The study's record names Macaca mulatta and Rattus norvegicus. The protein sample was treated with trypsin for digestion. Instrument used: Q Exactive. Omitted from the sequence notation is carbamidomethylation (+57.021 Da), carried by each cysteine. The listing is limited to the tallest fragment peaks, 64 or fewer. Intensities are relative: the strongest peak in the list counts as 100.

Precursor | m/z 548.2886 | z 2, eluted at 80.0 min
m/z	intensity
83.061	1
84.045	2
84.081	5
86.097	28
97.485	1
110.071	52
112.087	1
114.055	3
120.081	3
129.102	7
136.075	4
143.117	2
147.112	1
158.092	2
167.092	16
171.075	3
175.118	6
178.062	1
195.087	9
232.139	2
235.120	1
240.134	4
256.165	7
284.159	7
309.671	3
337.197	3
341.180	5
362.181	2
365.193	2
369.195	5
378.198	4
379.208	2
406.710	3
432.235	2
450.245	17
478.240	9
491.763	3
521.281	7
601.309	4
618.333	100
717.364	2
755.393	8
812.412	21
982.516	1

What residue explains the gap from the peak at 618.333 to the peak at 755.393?
The difference is 137.060, which corresponds to histidine (H), residue mass 137.059.

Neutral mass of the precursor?
That works out to 1094.563 Da: (m/z − 1.00728) × 2.

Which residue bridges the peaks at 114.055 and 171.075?
The spacing comes out at 57.020. That corresponds to glycine (G), residue mass 57.021.

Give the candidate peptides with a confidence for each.
[Acetyl]-AGLGHPAAFGR
How sure: very strong
Other candidates: none in contention

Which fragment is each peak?
86.10 [imm. L/I]; 110.07 [imm. H]; 112.09 [imm. R-NH3]; 114.06 [b1]; 120.08 [imm. F]; 158.09 [y1-NH3]; 167.09 [internal GH-CO]; 171.08 [b2]; 175.12 [y1]; 195.09 [internal GH]; 232.14 [y2]; 235.12 [internal HP]; 240.13 [internal PAA]; 256.17 [a3]; 284.16 [b3]; 309.67 [y6^2+]; 341.18 [b4]; 362.18 [y3-NH3]; 365.19 [internal GLGH]; 378.20 [y7^2+]; 379.21 [y3]; 406.71 [y8^2+]; 432.24 [y4-H2O]; 450.25 [y4]; 478.24 [b5]; 491.76 [y10^2+]; 521.28 [y5]; 601.31 [y6-NH3]; 618.33 [y6]; 717.36 [b8]; 755.39 [y7]; 812.41 [y8]; 982.52 [y10]